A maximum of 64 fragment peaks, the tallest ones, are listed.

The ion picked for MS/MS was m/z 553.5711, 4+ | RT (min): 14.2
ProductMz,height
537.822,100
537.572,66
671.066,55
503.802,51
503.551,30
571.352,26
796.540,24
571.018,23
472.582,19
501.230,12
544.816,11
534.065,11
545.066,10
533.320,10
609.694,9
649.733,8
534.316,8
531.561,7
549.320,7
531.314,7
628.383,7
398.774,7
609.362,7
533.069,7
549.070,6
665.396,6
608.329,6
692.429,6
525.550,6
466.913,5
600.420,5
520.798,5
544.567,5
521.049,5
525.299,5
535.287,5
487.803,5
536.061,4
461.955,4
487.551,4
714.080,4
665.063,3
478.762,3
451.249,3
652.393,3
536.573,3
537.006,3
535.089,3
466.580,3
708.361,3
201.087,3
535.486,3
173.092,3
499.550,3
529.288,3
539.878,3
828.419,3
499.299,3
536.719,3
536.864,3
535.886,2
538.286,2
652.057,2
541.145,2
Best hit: AEGKDAQKKKM[Oxidation]PSPVKRALL, probable, 90%
Mods: oxidation on M11 | Formula: C96H171N29O28S | Theoretical neutral mass: 2210.2569 Da | Matched intensity: 72% | Bonds covered: 9 of 19 | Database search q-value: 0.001 | Source protein: Uncharacterized protein (CHLRE_12g494750v5, A8JDN4) | Protein positions: 40-59 | Observed mass: 2210.255 Da | Residues the ladder does not order: A6-K8, K10-S13, P14-V15, K16-L20
Annotation:
p-CH4SO⁴⁺ 13C	537.822
p-CH4SO⁴⁺	537.572
y18³⁺	671.066
y18⁴⁺ 13C	503.802
y18⁴⁺	503.551
y15³⁺ 13C	571.352
y7	796.540
y15³⁺	571.018
b13³⁺	472.582
b5	501.230
y16³⁺ 13C	609.694
p-NH3⁴⁺	549.320
y11²⁺	628.383
y7²⁺	398.774
y16³⁺	609.362
p-H2O⁴⁺	549.070
y12²⁺	692.429
y5	600.420
y12³⁺	461.955
y19³⁺	714.080
b9²⁺	478.762
y17³⁺ 13C	652.393
b2	201.087
a2	173.092
b8	828.419
y17³⁺	652.057

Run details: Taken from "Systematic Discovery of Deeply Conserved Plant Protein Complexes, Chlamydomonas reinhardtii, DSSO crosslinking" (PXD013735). The sample is from Chlamydomonas reinhardtii. The sample: run type: fraction series; strain: UTEX 90; material: whole-cell native extract; treatment: DSSO crosslinking (0.5 mM, 1 hour); extract: size exclusion chromatography fraction of native extract; fraction: SEC fraction 15. The enzyme used for digestion was chymotrypsin. The measurements used Orbitrap Fusion Lumos as the mass spectrometer and CID for fragmentation.